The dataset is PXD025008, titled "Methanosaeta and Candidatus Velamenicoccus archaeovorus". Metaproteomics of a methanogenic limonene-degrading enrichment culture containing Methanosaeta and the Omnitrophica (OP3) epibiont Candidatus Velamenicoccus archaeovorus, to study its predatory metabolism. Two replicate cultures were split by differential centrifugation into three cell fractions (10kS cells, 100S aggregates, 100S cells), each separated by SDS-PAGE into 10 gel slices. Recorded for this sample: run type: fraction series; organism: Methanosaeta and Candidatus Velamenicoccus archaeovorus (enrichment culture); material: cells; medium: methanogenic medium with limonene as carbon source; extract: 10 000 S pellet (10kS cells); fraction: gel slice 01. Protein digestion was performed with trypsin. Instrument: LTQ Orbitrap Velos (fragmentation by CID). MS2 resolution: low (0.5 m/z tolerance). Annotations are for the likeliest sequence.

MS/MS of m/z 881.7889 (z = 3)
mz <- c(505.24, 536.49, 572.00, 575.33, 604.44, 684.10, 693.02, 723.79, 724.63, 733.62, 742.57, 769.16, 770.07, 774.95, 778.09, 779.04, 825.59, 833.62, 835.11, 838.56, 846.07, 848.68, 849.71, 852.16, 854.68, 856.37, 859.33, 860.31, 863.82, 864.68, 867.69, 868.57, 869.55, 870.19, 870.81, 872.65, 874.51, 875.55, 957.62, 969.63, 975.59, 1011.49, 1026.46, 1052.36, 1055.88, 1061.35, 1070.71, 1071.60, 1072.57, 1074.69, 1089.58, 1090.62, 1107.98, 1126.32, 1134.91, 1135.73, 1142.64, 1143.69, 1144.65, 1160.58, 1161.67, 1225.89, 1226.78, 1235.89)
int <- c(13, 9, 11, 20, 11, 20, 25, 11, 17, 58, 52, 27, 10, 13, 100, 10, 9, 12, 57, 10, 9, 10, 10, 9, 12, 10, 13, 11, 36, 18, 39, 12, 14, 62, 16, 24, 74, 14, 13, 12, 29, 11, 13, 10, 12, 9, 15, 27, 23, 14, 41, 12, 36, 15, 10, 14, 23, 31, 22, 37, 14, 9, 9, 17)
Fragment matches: y5 at 575.33, y8 +PSD at 874.51, y9 +T at 975.59, y10 +N at 1089.58, y11 +A at 1160.58, b12++ at 693.02, b13++ +V at 742.57, b14++ +A at 778.09, b15++ +N at 835.11, y10-H2O at 1071.60, y11-H2O at 1142.64, b13-H2O++ at 733.62, y8 M+1 at 875.55, y10 M+1 at 1090.62, y11 M+1 at 1161.67
Best match: NRPPSPAIYTWTVANTPSDTVSLR, probability 90%
Chemical formula: C117H183N33O37
Theoretical neutral mass: 2642.3453 Da
Explained intensity: 43%
Bond coverage: 6 of 23
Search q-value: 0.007
Termini: one end was not made by the enzyme